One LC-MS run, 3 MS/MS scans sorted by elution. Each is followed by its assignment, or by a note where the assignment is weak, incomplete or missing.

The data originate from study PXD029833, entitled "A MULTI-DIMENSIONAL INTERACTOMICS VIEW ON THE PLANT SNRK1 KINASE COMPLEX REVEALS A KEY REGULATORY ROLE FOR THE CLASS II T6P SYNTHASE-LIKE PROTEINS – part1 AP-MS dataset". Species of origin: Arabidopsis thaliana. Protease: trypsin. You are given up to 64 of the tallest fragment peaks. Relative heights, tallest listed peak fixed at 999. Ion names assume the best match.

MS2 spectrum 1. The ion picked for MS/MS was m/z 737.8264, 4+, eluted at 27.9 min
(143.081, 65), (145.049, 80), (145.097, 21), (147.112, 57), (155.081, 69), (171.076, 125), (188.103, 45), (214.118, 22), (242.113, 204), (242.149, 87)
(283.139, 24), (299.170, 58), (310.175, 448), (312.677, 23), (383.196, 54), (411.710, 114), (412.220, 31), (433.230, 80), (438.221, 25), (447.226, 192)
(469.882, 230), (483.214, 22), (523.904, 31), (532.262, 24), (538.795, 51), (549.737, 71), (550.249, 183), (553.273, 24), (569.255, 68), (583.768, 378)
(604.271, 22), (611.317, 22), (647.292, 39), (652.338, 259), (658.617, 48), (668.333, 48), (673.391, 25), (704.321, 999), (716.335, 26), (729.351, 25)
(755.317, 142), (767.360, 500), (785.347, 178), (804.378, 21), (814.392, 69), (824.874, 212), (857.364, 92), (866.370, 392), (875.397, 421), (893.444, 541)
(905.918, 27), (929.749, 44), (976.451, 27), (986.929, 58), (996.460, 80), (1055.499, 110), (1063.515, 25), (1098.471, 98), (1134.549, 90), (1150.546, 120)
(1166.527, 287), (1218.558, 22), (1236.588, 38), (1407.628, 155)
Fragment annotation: -
Putative peptide: no peptide assigned
Precursor neutral mass: 2947.276 Da

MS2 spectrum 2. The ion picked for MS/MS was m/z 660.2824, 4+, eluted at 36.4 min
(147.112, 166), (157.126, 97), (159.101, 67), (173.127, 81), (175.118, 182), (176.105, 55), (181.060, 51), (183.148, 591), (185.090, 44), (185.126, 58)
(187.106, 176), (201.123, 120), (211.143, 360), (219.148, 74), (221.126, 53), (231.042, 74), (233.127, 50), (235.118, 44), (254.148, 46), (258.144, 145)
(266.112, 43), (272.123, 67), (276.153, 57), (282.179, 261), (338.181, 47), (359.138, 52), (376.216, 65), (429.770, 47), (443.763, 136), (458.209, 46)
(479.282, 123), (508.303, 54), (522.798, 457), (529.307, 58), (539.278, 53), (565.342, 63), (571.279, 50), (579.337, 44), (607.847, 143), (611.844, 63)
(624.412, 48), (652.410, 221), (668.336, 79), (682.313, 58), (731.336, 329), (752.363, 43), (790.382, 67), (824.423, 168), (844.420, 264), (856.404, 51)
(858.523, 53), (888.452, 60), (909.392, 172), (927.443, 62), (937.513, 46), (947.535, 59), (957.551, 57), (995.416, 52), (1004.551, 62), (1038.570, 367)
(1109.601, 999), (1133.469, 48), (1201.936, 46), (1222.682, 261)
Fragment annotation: -
Putative peptide: not identified
Precursor neutral mass: 2637.100 Da

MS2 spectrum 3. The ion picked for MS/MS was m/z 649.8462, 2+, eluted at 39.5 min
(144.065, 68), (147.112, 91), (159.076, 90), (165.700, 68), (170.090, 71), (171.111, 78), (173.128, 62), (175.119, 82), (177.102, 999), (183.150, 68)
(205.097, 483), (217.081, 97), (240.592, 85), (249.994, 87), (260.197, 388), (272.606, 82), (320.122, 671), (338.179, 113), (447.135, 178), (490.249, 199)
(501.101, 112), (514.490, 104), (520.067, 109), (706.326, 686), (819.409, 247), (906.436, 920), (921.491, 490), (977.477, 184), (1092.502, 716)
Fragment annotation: -
Putative peptide: unknown
Precursor neutral mass: 1297.678 Da
A peptide near this m/z would explain some peaks: GFDASLSEDDIK [z=2] - y1 147.112, b2 205.097, y2 260.197, b3 320.122, y4 490.249, y6 706.326, y7 819.409, y8 906.436, y9 977.477, y10 1092.502